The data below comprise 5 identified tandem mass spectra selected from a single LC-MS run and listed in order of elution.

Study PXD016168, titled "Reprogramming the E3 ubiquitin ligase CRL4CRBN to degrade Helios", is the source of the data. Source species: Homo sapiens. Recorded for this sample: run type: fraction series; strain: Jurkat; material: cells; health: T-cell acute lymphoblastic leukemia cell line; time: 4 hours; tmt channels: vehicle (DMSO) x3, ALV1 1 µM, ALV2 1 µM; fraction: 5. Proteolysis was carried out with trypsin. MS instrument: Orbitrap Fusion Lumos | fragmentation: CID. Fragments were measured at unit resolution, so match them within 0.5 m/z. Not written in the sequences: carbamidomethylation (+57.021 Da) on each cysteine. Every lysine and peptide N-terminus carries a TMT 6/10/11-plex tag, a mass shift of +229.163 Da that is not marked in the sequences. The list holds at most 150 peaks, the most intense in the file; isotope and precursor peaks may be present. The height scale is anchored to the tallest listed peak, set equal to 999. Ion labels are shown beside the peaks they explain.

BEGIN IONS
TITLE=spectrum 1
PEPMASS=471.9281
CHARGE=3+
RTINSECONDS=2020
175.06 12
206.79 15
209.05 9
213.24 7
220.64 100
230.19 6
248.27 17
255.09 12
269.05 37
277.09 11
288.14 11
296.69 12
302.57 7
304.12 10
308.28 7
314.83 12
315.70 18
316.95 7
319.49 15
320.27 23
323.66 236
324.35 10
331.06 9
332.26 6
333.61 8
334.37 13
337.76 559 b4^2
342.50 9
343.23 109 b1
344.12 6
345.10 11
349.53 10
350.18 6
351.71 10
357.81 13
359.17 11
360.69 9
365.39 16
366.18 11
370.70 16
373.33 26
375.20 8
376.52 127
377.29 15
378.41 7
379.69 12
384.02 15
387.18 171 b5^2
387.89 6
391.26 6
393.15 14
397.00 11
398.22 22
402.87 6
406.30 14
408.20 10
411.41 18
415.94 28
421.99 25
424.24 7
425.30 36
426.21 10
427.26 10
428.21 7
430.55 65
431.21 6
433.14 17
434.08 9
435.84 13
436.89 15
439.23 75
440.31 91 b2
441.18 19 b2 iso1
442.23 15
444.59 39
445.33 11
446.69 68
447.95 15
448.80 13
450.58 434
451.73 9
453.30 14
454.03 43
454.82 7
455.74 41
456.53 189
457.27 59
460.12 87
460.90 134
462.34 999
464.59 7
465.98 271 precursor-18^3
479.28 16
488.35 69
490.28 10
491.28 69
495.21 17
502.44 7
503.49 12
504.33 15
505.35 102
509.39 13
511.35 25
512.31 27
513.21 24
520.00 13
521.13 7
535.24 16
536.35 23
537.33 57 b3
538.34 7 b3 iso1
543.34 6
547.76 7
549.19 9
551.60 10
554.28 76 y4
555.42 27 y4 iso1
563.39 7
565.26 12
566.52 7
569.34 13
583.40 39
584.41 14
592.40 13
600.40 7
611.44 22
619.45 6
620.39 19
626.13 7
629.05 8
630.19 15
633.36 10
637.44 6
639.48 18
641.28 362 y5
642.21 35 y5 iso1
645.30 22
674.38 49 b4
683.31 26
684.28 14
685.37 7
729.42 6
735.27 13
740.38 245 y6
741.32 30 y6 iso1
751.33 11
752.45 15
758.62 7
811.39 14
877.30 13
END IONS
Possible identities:
* LPPHVSDYTR (0.99)
Modifications: only the fixed ones
Precursor mass error: +0.7 ppm
Matched intensity: 32%
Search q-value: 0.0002
Order taken from the database: D7-R10

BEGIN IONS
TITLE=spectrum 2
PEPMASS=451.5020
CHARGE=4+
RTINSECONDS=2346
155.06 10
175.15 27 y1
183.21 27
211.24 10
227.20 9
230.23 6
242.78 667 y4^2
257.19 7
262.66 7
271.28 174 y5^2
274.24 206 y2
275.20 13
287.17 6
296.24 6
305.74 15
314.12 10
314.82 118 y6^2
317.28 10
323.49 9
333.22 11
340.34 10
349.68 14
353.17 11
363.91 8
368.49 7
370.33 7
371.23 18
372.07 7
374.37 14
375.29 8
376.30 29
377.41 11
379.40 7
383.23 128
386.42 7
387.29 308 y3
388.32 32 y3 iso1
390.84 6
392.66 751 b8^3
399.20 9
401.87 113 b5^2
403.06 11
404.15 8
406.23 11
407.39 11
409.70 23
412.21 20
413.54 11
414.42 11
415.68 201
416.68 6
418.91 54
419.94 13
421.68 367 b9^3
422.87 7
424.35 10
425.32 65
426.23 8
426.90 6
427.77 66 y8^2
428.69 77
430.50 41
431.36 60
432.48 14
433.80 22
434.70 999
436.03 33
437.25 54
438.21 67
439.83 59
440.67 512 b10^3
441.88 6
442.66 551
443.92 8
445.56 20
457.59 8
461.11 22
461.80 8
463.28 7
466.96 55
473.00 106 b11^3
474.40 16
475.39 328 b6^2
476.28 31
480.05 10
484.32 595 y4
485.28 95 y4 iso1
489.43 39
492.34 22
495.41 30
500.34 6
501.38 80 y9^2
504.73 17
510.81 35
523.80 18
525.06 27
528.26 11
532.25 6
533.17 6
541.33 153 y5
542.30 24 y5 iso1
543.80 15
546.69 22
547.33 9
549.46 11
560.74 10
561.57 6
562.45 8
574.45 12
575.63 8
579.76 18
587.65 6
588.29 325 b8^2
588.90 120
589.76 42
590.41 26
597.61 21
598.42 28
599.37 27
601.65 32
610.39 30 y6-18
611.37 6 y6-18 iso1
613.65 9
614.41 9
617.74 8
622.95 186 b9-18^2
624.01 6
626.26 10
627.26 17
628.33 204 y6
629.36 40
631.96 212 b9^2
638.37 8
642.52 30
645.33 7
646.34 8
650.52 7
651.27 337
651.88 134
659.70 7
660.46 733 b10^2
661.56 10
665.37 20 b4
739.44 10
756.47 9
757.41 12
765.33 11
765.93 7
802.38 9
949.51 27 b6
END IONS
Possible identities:
* ALNHHFPESGPIVR (0.99)
Modifications: only the fixed ones
Precursor mass error: -0.1 ppm
Matched intensity: 59%
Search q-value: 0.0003
Order taken from the database: A1-H4, P7-E8

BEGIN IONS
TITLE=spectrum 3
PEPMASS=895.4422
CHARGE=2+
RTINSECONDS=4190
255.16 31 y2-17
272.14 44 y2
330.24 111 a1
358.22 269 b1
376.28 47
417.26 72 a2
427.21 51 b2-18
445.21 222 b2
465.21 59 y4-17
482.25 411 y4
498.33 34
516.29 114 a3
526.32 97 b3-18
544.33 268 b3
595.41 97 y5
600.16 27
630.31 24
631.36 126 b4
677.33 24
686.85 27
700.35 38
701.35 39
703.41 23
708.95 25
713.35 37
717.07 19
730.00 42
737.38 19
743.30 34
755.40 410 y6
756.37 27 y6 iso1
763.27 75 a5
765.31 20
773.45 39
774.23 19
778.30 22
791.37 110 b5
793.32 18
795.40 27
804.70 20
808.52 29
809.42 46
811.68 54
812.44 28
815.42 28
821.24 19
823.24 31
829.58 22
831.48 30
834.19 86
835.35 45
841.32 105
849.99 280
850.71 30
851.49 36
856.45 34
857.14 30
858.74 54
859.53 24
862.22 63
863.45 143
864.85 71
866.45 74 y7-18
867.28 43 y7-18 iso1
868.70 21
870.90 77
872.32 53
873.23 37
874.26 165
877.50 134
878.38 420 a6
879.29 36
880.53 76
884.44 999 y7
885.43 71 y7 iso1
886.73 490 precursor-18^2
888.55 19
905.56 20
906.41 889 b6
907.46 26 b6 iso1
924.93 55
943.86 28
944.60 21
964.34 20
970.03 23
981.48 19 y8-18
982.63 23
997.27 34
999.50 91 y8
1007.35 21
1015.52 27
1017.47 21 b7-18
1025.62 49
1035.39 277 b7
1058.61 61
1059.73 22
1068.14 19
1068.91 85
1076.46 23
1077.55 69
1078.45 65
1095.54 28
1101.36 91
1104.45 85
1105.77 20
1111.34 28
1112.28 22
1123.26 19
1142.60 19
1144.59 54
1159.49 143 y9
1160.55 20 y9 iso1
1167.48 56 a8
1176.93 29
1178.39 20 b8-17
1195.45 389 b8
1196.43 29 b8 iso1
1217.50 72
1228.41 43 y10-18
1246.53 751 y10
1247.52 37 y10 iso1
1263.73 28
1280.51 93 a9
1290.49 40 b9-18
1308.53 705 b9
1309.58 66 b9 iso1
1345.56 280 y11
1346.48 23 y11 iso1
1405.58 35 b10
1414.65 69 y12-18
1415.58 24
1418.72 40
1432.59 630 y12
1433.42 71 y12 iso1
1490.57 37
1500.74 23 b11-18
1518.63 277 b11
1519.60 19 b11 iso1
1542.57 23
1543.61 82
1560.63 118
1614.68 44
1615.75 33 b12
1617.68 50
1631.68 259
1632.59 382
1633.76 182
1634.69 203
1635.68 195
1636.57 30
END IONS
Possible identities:
* QSVSCDECIPLPR (0.99)
Modifications: only the fixed ones
Precursor mass error: -0.2 ppm
Matched intensity: 65%
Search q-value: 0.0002
Order taken from the database: none

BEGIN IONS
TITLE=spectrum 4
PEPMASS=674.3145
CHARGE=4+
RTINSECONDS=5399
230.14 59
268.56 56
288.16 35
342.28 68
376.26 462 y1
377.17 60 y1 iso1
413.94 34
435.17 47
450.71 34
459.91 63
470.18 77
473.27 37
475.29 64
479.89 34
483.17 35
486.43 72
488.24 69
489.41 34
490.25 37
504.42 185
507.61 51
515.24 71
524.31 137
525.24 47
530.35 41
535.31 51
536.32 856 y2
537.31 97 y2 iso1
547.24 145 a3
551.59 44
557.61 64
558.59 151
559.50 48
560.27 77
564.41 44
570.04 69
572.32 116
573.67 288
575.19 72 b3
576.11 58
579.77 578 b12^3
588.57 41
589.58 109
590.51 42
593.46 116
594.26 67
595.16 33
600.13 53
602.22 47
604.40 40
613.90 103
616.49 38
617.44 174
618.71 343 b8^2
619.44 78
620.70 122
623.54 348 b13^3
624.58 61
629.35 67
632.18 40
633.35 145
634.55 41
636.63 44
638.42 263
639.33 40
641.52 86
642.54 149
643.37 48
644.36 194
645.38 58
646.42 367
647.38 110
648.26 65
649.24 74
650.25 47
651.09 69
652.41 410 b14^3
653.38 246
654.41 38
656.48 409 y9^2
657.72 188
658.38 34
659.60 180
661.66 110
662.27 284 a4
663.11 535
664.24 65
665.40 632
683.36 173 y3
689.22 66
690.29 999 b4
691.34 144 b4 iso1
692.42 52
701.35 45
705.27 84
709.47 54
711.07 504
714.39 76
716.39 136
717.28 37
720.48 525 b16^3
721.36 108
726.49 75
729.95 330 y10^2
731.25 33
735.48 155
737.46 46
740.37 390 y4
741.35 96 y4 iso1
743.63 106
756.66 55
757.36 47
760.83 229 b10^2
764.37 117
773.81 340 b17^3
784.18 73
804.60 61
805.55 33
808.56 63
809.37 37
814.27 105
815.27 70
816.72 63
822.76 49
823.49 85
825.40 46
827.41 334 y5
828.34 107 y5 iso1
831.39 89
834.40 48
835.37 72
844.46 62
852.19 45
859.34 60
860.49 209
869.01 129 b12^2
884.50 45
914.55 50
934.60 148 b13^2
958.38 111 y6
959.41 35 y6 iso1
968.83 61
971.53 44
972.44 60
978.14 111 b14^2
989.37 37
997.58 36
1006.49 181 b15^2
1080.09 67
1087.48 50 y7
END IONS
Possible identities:
* DTEDFRQDFHSEMSGFCK (0.99)
Modifications: only the fixed ones
Precursor mass error: +1.2 ppm
Matched intensity: 44%
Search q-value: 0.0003
Order taken from the database: D1-E3, F5-D8

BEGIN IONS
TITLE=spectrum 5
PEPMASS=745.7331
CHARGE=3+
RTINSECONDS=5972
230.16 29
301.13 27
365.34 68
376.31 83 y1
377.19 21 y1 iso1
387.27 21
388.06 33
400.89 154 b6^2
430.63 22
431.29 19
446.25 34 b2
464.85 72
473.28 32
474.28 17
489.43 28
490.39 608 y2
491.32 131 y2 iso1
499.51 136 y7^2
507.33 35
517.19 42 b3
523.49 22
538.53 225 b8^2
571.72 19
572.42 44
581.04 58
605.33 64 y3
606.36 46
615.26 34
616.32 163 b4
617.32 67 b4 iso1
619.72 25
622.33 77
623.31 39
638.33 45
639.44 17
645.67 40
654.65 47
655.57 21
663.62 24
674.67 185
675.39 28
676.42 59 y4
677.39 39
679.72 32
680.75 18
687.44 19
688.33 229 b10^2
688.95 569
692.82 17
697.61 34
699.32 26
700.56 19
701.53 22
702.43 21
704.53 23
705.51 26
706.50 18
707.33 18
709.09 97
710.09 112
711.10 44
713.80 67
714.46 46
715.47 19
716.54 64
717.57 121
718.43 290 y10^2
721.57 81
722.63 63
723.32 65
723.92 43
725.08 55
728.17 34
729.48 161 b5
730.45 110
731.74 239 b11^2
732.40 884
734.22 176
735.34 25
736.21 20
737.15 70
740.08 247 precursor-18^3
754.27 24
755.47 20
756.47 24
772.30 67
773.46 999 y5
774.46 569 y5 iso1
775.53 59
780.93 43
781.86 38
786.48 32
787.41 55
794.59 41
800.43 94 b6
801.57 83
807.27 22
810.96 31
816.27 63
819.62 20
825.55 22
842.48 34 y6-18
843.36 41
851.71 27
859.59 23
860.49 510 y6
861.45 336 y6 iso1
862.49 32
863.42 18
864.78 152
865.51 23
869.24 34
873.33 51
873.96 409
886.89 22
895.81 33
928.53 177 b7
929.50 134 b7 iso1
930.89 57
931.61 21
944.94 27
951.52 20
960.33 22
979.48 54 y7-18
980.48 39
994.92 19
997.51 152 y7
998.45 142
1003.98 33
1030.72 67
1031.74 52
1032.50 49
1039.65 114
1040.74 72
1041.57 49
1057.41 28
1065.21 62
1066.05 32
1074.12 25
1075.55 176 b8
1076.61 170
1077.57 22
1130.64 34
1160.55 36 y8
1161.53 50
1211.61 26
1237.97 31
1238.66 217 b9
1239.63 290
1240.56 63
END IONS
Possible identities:
* SEAVIAQFYHSPADNK (0.99)
Modifications: only the fixed ones
Precursor mass error: +1.7 ppm
Matched intensity: 47%
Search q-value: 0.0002
Order taken from the database: S1-E2